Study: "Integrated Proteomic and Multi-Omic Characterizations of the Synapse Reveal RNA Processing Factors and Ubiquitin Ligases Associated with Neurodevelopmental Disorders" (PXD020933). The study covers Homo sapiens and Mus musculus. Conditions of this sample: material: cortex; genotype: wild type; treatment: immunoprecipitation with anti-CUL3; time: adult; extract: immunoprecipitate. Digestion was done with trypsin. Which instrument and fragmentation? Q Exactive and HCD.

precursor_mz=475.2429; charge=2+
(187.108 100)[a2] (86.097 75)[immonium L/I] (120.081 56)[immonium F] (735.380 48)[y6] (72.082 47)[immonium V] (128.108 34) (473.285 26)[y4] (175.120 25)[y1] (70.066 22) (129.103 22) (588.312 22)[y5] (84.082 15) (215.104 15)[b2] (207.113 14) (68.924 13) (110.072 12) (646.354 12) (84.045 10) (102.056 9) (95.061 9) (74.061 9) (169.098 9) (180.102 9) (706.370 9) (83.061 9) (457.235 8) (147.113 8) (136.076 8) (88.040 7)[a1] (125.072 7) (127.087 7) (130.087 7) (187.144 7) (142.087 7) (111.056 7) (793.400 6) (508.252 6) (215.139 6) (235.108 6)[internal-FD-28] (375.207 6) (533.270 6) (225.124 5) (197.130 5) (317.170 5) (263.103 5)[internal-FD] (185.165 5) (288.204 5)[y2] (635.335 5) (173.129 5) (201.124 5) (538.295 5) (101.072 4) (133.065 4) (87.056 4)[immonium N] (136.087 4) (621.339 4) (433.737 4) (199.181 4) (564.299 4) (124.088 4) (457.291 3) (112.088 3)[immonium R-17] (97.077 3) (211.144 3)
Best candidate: DVFDNAIR
Posterior probability: 0.95
Next best: none
PTMs: none
Calculated mass: 948.4665 Da
Error: +5.0 ppm
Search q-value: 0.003
Residues the ladder does not order: D1-V2, N5-A6